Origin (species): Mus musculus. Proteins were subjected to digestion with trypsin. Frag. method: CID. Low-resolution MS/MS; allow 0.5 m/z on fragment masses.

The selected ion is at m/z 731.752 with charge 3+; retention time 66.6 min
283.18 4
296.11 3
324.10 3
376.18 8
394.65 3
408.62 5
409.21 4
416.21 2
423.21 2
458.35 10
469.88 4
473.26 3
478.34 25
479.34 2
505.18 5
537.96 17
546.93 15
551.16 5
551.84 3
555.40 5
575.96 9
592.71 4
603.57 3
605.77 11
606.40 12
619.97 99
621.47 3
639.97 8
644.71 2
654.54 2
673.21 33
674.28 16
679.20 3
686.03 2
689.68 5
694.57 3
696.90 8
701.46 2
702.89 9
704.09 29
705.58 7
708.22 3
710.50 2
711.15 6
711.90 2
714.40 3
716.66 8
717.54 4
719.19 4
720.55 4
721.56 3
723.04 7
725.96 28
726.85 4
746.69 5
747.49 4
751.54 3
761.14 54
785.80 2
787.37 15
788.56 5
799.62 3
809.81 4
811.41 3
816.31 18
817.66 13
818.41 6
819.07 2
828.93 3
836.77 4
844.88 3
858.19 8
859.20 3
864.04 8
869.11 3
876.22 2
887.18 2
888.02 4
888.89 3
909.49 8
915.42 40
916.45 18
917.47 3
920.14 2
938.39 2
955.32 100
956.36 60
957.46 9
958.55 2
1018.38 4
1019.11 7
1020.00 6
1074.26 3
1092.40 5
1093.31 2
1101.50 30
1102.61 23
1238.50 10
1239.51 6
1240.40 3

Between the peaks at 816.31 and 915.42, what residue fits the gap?
The two peaks differ by 99.11; this matches valine (V), residue mass 99.07.

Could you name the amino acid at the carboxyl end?
It is lysine (K).

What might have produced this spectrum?
[+229.1629]-SVSSLIVWHPANPAEK[+229.1629]
P(correct): 99%

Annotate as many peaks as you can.
y1 +K[+229.1629] 376.18
y2 +E 505.18
y4 +PA 673.21
y5 +N 787.37
y7 +PA 955.32
y7(2+) 478.34
y8 +H 1092.40
y8(2+) 546.93
b6 816.31
b7 +V 915.42
b7(2+) 458.35
b8 +W 1101.50
b9 +H 1238.50
b9(2+) 619.97
b11(2+) +PA 704.09
b12(2+) +N 761.14
prec-H2O(3+) 725.96
y4 isotope 674.28
y5 isotope 788.56
b7 isotope 916.45
y7 isotope 956.36
y8 isotope 1093.31
b8 isotope 1102.61
b9 isotope 1239.51